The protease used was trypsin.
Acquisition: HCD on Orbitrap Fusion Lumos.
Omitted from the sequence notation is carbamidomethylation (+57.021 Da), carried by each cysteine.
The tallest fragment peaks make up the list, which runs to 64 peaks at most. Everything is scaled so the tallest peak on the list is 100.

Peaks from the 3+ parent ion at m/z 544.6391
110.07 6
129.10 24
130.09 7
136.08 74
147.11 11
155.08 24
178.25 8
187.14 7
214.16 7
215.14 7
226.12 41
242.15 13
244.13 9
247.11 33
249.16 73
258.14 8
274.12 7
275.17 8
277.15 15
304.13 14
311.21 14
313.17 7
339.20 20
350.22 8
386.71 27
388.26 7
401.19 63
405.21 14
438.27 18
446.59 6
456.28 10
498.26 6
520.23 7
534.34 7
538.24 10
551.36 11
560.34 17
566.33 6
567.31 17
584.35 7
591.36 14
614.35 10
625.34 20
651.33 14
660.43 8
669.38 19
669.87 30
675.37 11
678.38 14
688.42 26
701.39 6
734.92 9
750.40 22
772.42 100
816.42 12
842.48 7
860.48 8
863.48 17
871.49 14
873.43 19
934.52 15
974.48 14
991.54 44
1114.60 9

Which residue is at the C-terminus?
K (lysine).

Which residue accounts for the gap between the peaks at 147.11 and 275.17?
Here the gap is 128.06, a match for glutamine (Q) with its residue mass of 128.06.

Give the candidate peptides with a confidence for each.
#1 YLQLDKVPDTALQK | 0.99

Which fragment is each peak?
- y1-H2O, 129.10
- y1-NH3, 130.09
- immonium Y, 136.08
- y1, 147.11
- internal-LQ-CO, 214.16
- internal-LQ, 242.15
- internal-DK, 244.13
- a2, 249.16
- y2-NH3, 258.14
- y2, 275.17
- b2, 277.15
- y7^2, 386.71
- y3, 388.26
- b3, 405.21
- internal-LDKV, 456.28
- internal-PDTAL, 498.26
- y5, 560.34
- y11^2, 614.35
- y12-H2O^2, 669.38
- y12-NH3^2, 669.87
- y6, 675.37
- y12^2, 678.38
- y13^2, 734.92
- y7, 772.42
- b7-H2O, 842.48
- b7, 860.48
- y8, 871.49
- y10, 1114.60

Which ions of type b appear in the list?
b2, b3 and b7.

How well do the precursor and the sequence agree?
Theoretical m/z = 544.6383, thus error = +1.5 ppm.